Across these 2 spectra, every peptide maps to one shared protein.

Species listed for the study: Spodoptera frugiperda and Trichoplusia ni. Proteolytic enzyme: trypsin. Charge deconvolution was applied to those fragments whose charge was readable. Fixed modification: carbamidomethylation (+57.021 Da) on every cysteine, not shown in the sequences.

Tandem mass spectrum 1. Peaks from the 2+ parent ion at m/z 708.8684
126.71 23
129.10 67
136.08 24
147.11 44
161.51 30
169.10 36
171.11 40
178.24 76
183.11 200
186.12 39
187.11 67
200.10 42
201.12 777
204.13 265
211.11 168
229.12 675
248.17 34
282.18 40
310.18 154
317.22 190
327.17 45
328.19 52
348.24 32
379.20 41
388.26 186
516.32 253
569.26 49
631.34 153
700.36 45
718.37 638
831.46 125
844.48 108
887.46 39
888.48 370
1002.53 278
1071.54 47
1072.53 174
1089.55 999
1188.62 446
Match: EVVSNGLSN(deam)GAALGK
Confidence in the match: firm, 99%
Fragment assignments:
126.71 23 ?
129.10 67 y1-H2O
136.08 24 ?
147.11 44 y1
161.51 30 ?
169.10 36 ?
171.11 40 internal-GL
178.24 76 ?
183.11 200 ?
186.12 39 y2-H2O
187.11 67 y2-NH3
200.10 42 internal-GAA
201.12 777 a2
204.13 265 y2
211.11 168 b2-H2O
229.12 675 b2
248.17 34 ?
282.18 40 ?
310.18 154 b3-H2O
317.22 190 y3
327.17 45 ?
328.19 52 b3
348.24 32 ?
379.20 41 ?
388.26 186 y4
516.32 253 y6
569.26 49 b6-NH3
631.34 153 y7
700.36 45 precursor-NH3^2
718.37 638 y8
831.46 125 y9
844.48 108 ?
887.46 39 ?
888.48 370 y10
1002.53 278 y11
1071.54 47 y12-H2O
1072.53 174 y12-NH3
1089.55 999 y12
1188.62 446 y13

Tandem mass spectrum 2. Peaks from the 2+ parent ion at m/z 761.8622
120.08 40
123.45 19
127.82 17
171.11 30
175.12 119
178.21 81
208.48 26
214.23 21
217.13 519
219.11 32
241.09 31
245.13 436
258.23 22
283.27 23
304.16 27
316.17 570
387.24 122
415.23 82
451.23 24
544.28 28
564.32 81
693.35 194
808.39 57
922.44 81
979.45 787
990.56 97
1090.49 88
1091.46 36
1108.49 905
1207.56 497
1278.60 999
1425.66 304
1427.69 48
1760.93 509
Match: PFAVEGNDELFER
Confidence in the match: firm, 99%
Fragment assignments:
120.08 40 immonium F
123.45 19 ?
127.82 17 ?
171.11 30 internal-AV
175.12 119 y1
178.21 81 ?
208.48 26 ?
214.23 21 ?
217.13 519 a2
219.11 32 internal-FA
241.09 31 ?
245.13 436 b2
258.23 22 ?
283.27 23 ?
304.16 27 y2
316.17 570 b3
387.24 122 a4
415.23 82 b4
451.23 24 y3
544.28 28 b5
564.32 81 y4
693.35 194 y5
808.39 57 y6
922.44 81 y7
979.45 787 y8
990.56 97 ?
1090.49 88 y9-H2O
1091.46 36 y9-NH3
1108.49 905 y9
1207.56 497 y10
1278.60 999 y11
1425.66 304 y12
1427.69 48 ?
1760.93 509 ?

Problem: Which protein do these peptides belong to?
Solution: Microtubule-associated protein 1A-like (LOC113508695, A0A7E5X2Y6, Trichoplusia ni).